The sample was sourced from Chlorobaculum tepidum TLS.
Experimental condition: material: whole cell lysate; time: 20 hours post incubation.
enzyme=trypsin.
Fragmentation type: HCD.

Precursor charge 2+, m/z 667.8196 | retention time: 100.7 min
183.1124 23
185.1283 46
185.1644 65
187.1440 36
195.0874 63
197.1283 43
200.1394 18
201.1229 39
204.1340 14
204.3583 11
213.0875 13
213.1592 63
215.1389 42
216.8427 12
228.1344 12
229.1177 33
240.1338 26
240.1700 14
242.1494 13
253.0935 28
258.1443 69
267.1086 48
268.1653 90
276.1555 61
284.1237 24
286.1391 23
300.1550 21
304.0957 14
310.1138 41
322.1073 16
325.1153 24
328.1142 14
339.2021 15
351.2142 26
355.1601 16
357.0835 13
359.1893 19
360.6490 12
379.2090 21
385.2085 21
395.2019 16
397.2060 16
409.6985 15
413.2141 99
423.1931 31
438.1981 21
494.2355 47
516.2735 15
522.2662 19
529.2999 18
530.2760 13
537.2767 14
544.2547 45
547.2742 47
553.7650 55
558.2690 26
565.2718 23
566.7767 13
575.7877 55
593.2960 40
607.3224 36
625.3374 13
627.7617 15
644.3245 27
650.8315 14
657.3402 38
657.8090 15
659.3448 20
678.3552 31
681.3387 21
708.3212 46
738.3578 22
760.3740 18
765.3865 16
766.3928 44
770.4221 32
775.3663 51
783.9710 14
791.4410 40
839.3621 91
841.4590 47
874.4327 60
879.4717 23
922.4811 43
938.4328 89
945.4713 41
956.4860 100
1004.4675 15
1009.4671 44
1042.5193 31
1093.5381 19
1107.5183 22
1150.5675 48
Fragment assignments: 201.12 (a2); 229.12 (b2); 258.14 (y2-H2O); 268.17 (internal-PAV); 276.16 (y2); 284.12 (internal-DPA); 286.14 (internal-DGL); 304.10 (internal-MDG); 359.19 (y3-CH4SO); 397.21 (b4); 423.19 (y3); 529.30 (y5-CH4SO); 553.77 (y10^2+); 593.30 (y5); 644.32 (y6-CH4SO); 708.32 (y6); 775.37 (y7-CH4SO); 839.36 (y7); 874.43 (y8-CH4SO); 938.43 (y8); 945.47 (y9-CH4SO); 1009.47 (y9); 1042.52 (y10-CH4SO)
Possible identities:
#1 LDPAVMDGLM[Oxidation]EK (0.99)
PTMs: oxidation on M10; Precursor error: -0.8 ppm; Share of listed intensity explained: 34%; Protein: Hydrolase, haloacid dehalogenase-like family (CT1315, Q8KCU5); Protein's organism: Chlorobaculum tepidum; Precursor neutral mass: 1333.625 Da; Residues whose order the peaks leave open: L1-D2, G8-L9, E11-K12